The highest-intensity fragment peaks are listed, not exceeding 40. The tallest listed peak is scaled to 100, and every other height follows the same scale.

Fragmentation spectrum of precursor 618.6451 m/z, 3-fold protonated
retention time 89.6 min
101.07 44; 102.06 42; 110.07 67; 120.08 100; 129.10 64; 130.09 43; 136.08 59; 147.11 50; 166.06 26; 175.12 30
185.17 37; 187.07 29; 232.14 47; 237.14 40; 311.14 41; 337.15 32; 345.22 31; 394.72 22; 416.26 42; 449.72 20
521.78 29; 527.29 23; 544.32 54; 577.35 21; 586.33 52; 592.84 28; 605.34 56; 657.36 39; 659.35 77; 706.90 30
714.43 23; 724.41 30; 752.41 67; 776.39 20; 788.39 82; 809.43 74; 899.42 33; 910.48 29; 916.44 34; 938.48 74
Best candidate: VRVSYFGEQEDQALGR (99%)
Calculated mass: 1852.9068 Da; Precursor error: +3.6 ppm; Taxon: Homo sapiens
Annotated peaks: 101.07 (imm(Q)), 102.06 (imm(E)), 120.08 (imm(F)), 136.08 (imm(Y)), 175.12 (y1+), 187.07 (int GE), 232.14 (y2+), 345.22 (y3+), 416.26 (y4+), 449.72 (y8-H2O++), 527.29 (y5-NH3+), 544.32 (y5+), 577.35 (a5+), 605.34 (b5+), 659.35 (y6+), 724.41 (a6+), 752.41 (b6+), 788.39 (y7+), 809.43 (b7+), 899.42 (y8-NH3+), 910.48 (a8+), 916.44 (y8+), 938.48 (b8+)

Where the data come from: The sample originates from Homo sapiens. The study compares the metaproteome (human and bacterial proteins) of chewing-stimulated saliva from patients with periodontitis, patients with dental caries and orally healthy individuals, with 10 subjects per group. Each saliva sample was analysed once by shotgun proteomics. The sample was digested using trypsin. Peptide fragmentation: HCD.